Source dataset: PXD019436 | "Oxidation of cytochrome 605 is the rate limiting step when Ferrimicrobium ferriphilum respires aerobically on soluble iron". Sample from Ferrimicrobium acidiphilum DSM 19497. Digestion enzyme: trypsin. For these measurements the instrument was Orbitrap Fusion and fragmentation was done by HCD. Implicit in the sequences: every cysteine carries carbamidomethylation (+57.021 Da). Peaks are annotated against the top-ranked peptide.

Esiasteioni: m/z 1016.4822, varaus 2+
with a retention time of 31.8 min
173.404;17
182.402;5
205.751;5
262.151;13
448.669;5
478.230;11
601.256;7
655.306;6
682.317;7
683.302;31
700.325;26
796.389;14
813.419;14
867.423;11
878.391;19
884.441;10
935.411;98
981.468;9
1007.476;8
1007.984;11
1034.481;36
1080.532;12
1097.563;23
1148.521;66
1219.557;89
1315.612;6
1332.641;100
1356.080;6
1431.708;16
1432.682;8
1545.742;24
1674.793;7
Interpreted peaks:
| m/z | ion |
|---|---|
| 262.151 | y2 |
| 478.230 | y4 |
| 878.391 | y8 |
| 935.411 | y9 |
| 1034.481 | y10 |
| 1148.521 | y11 |
| 1219.557 | y12 |
| 1332.641 | y13 |
| 1431.708 | y14 |
| 1545.742 | y15 |
| 1674.793 | y16 |
| 601.256 | b6 |
| 700.325 | b7 |
| 813.419 | b8 |
| 884.441 | b9 |
| 1097.563 | b11 |
| 1315.612 | y13-NH3 |
| 682.317 | b7-H2O |
| 683.302 | b7-NH3 |
| 796.389 | b8-NH3 |
| 867.423 | b9-NH3 |
| 981.468 | b10-NH3 |
| 1080.532 | b11-NH3 |
| 1007.476 | precursor-H2O^2 |
| 1007.984 | precursor-NH3^2 |
First choice: AANTENVLANVGGDDITDSR 99%
Mods: none; Calculated monoisotopic mass: 2030.9505 Da; Matched intensity: 93%; Bonds covered: 11 of 19; Protein's organism: Ferrimicrobium acidiphilum; Cleavage: one end was not made by the enzyme; Order taken from the database: A1-T4, G13-I16, T17-D18, S19-R20